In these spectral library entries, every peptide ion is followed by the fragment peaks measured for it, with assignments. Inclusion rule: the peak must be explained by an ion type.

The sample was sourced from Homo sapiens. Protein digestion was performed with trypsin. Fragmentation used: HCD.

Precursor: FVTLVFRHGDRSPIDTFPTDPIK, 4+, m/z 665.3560
120.08 100 imm. F
129.10 7 y1-H2O
130.09 6 y1-NH3
147.11 17 y1
183.15 6 int. PI-CO
211.14 5 int. PI
215.14 3 int. TL
219.15 65 a2
247.14 18 b2
260.20 4 y2
296.13 4 int. PTD-H2O
314.14 5 int. PTD
335.69 5 y6²⁺
348.19 4 b3
357.25 32 y3
472.27 4 y4
661.10 5 p-NH3⁴⁺
670.38 14 y6
700.36 3 y18³⁺
700.70 5 y18³⁺ 13C
733.39 15 y19³⁺
747.90 10 b13-H2O²⁺
771.07 6 y20³⁺
771.41 17 y20³⁺ 13C
804.76 90 y21³⁺
837.79 19 y22³⁺
870.96 6 b15²⁺
912.48 4 b16-H2O²⁺
912.97 7 b16-NH3²⁺
918.49 4 y8
995.02 7 b17²⁺
Match probability: 0.99

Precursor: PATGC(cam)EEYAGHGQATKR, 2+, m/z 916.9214
141.10 17 a2
169.10 38 b2
175.12 73 y1
270.14 22 b3
303.21 12 y2
404.26 11 y3
475.30 20 y4
609.30 11 y11²⁺
660.38 100 y6
745.28 13 b7
782.36 20 y14²⁺
797.44 47 y7
832.88 78 y15²⁺
833.38 91 y15²⁺ 13C
854.46 99 y8
868.39 41 y16²⁺
907.92 72 p-H2O²⁺
908.42 91 p-NH3²⁺
925.50 78 y9
1088.56 74 y10
1173.45 33 b11
1217.60 51 y11
1346.63 14 y12
1563.67 16 y14
Match probability: 0.99

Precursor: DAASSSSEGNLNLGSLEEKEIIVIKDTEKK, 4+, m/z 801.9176
102.06 5 imm. E
129.10 30 y1-H2O
130.09 6 y1-NH3
147.08 7 int. SS-CO
147.11 12 y1
157.06 7 int. SS-H2O
159.08 64 a2
172.07 5 int. GN
175.07 9 int. SS
187.07 100 b2
217.08 5 int. SE
228.13 5 int. NL
258.11 42 b3
274.10 4 int. SEG
275.21 12 y2
327.13 11 b4-H2O
345.14 14 b4
414.16 8 b5-H2O
505.30 10 y4
620.33 9 y5
748.42 10 y6
824.13 7 y22³⁺
861.50 12 y7
896.15 6 y24³⁺
925.17 6 y25³⁺
951.55 6 y16²⁺
960.57 13 y8
971.05 5 y17-H2O²⁺
980.05 40 y17²⁺
983.19 5 y27³⁺
1036.60 19 y18²⁺
1073.66 9 y9
1085.11 7 y19-NH3²⁺
1093.62 31 y19²⁺
1150.16 8 y20²⁺
1207.17 5 y21²⁺
1235.70 13 y22²⁺
1300.21 5 y23²⁺
Match probability: 0.99